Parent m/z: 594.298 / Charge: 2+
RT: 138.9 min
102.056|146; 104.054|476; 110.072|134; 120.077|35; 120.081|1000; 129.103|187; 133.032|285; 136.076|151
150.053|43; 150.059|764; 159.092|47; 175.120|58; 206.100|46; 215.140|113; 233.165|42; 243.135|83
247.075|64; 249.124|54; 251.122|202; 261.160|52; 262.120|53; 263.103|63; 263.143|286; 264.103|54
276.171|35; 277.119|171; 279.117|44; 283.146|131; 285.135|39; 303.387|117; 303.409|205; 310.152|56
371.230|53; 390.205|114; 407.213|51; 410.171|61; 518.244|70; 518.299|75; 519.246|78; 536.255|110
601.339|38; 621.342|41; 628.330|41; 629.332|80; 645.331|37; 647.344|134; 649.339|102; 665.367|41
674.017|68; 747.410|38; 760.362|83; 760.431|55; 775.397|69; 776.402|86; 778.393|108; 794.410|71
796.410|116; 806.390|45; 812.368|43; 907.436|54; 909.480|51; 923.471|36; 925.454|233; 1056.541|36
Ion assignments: 150.06 [y1] | 263.14 [y2] | 909.48 [y7] | 1056.54 [y8] | 279.12 [b2] | 407.21 [b3] | 536.26 [b4] | 649.34 [b5] | 796.41 [b6] | 925.45 [b7] | 518.24 [b4-H2O] | 778.39 [b6-H2O] | 907.44 [b7-H2O] | 251.12 [a2] | 621.34 [a5] | 215.14 [int(EI-CO)] | 233.17 [int(IF-CO)] | 243.14 [int(EI)] | 249.12 [int(FE-CO)] | 261.16 [int(IF)] | 276.17 [int(FK)] | 277.12 [int(FE)] | 371.23 [int(KEI)] | 390.21 [int(EIF)] | 518.30 [int(FKEI)] | 519.25 [int(EIFE)] | 102.06 [immonium E] | 104.05 [immonium M] | 120.08 [immonium F]
Putative peptide: MFKEIFELM - 99%
Modifications: none
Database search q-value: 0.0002
Protein match: Enoyl-[acyl-carrier-protein] reductase, mitochondrial (Mecr, Q9V6U9)
Location: 307-315
Protein's organism: Drosophila melanogaster
Residues whose order the peaks leave open: none

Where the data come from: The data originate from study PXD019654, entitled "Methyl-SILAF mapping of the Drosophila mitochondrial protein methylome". Taxon: Drosophila melanogaster. Digestion of the proteins employed trypsin. How were the ions fragmented? By HCD.